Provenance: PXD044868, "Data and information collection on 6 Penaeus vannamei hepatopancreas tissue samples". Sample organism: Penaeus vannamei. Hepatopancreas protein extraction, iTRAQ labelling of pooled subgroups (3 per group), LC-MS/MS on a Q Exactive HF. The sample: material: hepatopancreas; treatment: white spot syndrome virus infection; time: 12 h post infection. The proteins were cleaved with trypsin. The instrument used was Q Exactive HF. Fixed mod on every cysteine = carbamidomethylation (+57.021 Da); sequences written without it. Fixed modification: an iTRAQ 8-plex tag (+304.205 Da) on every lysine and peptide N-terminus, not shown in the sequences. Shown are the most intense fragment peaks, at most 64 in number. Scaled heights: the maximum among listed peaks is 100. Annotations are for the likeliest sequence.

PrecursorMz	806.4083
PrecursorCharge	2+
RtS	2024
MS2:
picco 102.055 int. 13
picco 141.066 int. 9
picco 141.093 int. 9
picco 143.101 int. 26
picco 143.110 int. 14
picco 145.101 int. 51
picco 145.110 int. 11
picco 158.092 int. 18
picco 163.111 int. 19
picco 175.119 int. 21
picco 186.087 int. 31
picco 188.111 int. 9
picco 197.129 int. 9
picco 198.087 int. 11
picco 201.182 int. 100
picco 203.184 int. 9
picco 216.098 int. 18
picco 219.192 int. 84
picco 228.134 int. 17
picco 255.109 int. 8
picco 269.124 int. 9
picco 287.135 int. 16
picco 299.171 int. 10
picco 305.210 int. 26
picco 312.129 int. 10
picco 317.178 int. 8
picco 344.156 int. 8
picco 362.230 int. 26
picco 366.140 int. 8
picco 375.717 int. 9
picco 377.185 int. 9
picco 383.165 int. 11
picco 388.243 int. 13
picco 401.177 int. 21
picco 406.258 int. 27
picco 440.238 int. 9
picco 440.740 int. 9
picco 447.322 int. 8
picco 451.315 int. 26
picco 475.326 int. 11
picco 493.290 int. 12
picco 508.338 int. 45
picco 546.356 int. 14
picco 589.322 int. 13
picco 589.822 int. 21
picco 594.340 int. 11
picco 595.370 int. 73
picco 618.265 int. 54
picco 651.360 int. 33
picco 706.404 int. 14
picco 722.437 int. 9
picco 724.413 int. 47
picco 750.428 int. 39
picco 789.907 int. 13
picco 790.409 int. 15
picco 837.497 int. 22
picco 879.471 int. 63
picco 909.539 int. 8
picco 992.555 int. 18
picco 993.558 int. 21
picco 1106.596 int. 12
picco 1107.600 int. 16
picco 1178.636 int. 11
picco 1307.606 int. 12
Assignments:
| m/z | ion |
|---|---|
| 175.119 | y1 |
| 618.265 | y5 |
| 362.230 | b1 |
| 475.326 | b2 |
| 546.356 | b3 |
| 158.092 | y1-17 |
| 287.135 | y2-17 |
| 447.322 | a2 |
| 102.055 | E immonium |
Candidate: GLAVAYDGPCER
Reliability: 60%
Could also be: another sequence or form (prob. 40%)